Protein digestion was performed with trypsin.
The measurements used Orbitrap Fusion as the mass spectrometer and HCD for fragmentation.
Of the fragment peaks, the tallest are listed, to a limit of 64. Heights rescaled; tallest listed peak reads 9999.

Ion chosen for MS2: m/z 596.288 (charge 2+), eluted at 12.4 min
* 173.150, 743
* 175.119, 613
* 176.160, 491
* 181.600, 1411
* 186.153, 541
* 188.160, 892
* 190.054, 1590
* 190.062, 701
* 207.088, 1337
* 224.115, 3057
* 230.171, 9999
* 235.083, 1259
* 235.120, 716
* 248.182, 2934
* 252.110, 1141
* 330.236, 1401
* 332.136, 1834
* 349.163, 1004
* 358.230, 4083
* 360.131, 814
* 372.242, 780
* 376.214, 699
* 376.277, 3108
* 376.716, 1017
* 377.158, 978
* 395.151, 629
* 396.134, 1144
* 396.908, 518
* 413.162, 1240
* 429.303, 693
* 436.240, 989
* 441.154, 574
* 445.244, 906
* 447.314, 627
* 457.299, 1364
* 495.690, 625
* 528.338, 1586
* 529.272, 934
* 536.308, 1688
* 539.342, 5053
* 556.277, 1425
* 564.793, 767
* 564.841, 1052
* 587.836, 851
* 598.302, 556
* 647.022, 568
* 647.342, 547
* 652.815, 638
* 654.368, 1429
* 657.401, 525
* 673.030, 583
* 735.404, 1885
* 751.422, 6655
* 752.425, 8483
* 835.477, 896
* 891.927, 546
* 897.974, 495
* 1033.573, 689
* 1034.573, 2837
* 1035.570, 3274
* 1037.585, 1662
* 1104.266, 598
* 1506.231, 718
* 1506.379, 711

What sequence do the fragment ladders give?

Since the precursor at m/z 596.288 has charge 2+, its neutral mass is 1190.561 Da.

Start at 19.018 (water plus a proton) and follow the y series from the C-terminus:
y1 376.277: +357.259 = K(+229.16)
y2 539.342: +163.065 = Y
y3 654.368: +115.026 = D
y4 751.422: +97.054 = P
Step from the final y ion to the whole peptide (MH+): 440.15 = an open gap

b fragments, read from the N-terminus, starting with one proton (1.007):
b1 190.054: +189.047 = M(+15.99) with the terminal +42.01
b3 441.154: +251.100 = a gap that could be H + N

From these steps alone: (ac)-M(ox)<251.100>PDYK(tmt).

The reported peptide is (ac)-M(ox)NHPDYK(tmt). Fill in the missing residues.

- NH: calculated 251.102, observed 251.100
Calculated mass 1190.559 Da; observed 1190.561 Da.

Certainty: 99%
Labelled peaks: 190.054 b1; 230.171 whole tag; 349.163 NHP internal; 376.214 y4++; 376.277 y1; 377.158 b3-CH4SO; 413.162 a3; 441.154 b3; 539.342 y2; 654.368 y3; 751.422 y4